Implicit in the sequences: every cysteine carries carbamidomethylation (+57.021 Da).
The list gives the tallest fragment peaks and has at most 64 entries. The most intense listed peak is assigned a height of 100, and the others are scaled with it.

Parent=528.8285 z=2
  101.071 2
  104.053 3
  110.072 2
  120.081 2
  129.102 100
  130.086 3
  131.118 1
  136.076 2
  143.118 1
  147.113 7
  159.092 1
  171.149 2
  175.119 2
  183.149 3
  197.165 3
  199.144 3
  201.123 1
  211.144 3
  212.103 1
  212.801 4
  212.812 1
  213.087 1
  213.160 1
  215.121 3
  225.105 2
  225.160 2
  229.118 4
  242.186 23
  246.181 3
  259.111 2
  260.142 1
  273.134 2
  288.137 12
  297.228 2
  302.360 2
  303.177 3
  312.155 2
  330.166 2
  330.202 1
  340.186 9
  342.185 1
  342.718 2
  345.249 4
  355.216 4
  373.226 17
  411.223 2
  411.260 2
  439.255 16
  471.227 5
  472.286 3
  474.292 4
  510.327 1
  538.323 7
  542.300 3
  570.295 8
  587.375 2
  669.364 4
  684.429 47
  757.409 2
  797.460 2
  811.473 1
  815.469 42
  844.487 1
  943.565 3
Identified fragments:
104.05 → Imm-M
129.10 → y(1)-18
130.09 → y(1)-17
147.11 → y(1)
171.15 → internal VV-28
183.15 → internal PI-28
199.14 → internal VV
201.12 → internal EV-28
211.14 → internal PI
225.16 → b(2)-17
229.12 → internal EV
242.19 → b(2)
246.18 → y(2)
260.14 → internal KM
340.19 → internal PIE
342.19 → internal MPI
342.72 → y(6)(2+)
345.25 → y(3)
355.22 → b(3)-18
373.23 → b(3)
439.26 → internal PIEV
471.23 → internal MPIE
472.29 → y(8)(2+)
474.29 → y(4)
538.32 → internal PIEVV
587.38 → y(5)
684.43 → y(6)
797.46 → y(7)-18
811.47 → b(7)
815.47 → y(7)
943.57 → y(8)
Matches:
1. LKMPIEVVK	99%
Mods: none; Calculated monoisotopic mass: 1055.6413 Da; Share of listed intensity explained: 80%; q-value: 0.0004; Order not fixed by the main ion series: none

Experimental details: Organism: Legionella pneumophila. Digestion: trypsin. Note that the data were acquired on Q Exactive with HCD fragmentation.